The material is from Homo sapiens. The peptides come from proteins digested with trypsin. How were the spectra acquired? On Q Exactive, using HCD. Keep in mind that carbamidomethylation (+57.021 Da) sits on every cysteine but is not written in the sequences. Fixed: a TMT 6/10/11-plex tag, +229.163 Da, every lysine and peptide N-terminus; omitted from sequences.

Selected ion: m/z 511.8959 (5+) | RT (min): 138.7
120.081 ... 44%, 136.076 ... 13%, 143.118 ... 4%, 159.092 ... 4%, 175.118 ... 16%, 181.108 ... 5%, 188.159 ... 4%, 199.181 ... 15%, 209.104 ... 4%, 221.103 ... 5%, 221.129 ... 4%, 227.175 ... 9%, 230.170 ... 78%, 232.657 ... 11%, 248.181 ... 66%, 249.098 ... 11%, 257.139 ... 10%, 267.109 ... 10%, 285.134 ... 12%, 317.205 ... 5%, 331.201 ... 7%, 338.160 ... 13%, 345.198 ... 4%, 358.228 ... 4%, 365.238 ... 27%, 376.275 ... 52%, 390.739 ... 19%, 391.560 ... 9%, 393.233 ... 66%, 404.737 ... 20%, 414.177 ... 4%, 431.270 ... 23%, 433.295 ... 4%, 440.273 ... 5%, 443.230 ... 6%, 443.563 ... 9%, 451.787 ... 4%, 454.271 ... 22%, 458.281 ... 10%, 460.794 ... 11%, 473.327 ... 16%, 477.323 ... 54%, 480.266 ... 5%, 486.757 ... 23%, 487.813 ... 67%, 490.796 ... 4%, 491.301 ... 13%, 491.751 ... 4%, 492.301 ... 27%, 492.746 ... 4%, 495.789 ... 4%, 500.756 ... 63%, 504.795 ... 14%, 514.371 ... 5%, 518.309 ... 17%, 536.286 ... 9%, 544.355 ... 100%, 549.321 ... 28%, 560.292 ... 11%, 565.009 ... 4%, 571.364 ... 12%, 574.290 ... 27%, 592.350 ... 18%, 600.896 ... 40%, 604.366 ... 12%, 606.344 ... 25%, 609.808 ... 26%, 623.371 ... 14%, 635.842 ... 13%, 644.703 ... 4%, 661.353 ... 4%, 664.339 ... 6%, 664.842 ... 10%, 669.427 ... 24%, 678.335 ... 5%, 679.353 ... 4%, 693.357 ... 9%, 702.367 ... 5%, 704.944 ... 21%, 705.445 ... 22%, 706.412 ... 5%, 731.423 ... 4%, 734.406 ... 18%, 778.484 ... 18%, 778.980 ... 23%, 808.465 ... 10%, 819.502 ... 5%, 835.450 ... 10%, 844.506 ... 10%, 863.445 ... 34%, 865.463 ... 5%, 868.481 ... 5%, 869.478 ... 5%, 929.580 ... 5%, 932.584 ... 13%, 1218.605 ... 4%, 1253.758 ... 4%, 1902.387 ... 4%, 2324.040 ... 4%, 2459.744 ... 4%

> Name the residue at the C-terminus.
The residue is lysine (K).

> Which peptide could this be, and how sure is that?
1. YVGGQEHFAHLLILRDTK (prob. 99%)

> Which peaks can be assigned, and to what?
120.081,immonium F
136.076,immonium Y
181.108,internal AH-CO
199.181,internal LL-CO
209.104,internal AH
227.175,internal LL
230.170,cleaved tag
249.098,internal EH-H2O
257.139,internal HF-CO
267.109,internal EH
285.134,internal HF
365.238,a1
376.275,y1
393.233,b1
414.177,internal EHF
431.270,y5²⁺
477.323,y2
487.813,y6²⁺
491.751,b7-H2O²⁺
492.301,b2
500.756,b7²⁺
544.355,y7²⁺
549.321,b3
565.009,y12³⁺
574.290,b8²⁺
592.350,y3
600.896,y8²⁺
606.344,b4
609.808,b9²⁺
669.427,y9²⁺
678.335,b10²⁺
704.944,y10²⁺
705.445,y10²⁺ isotope
706.412,a5
731.423,y4-NH3
734.406,b5
778.484,y11²⁺
778.980,y11²⁺ isotope
835.450,a6
844.506,y5-NH3
863.445,b6
1218.605,b9

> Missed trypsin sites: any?
1; cleavage was missed after R15.

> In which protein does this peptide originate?
Alpha-1-acid glycoprotein 1 (ORM1, P02763), residues 109 to 126.

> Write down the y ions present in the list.
y1, y2, y3, y5, y6, y7, y8, y9, y10, y11 and y12.

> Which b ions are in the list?
b1, b2, b3, b4, b5, b6, b7, b8, b9 and b10.